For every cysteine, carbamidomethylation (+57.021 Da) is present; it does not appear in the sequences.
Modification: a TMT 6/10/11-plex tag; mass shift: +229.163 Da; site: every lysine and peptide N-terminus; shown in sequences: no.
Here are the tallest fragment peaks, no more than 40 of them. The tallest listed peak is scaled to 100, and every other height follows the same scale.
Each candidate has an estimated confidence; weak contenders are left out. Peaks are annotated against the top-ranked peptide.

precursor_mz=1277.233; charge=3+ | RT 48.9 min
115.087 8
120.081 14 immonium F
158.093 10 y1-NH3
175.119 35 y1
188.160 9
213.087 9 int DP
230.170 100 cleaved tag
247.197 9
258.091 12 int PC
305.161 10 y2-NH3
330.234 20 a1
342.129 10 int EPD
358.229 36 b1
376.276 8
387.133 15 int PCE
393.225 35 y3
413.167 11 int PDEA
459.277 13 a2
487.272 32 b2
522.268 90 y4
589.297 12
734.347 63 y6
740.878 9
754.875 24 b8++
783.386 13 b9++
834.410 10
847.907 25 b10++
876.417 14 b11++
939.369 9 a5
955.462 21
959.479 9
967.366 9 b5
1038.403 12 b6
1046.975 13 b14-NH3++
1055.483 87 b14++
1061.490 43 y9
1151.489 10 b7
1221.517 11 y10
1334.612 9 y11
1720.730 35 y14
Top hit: QECCCALKGEGWGDPCELCPTEPDEAFR
Reliability: almost certain
Elemental formula: C154[13C]8H247N41[15N]2O54S5
Theoretical neutral mass: 3828.6716 Da
Share of listed intensity explained: 90%
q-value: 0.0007
Protein: Fibrillin-1 (Fbn1, Q61554)
Residues: 2083-2110
Organism: Mus musculus
Order not shown by the fragments: W12-D14, P15-E17, P20-E22, P23-D24, A26-F27

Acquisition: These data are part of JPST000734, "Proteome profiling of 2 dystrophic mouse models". Organism: Mus musculus. Conditions of this sample: strain: C57BL/6 background; material: tibialis anterior muscle; health: mixed: healthy and Duchenne muscular dystrophy models; multiplexed genotypes: wild type, mdx, mdx52 (3 mice each); fraction: IEF fraction 17. The protease used was trypsin. Setup: Q Exactive, HCD.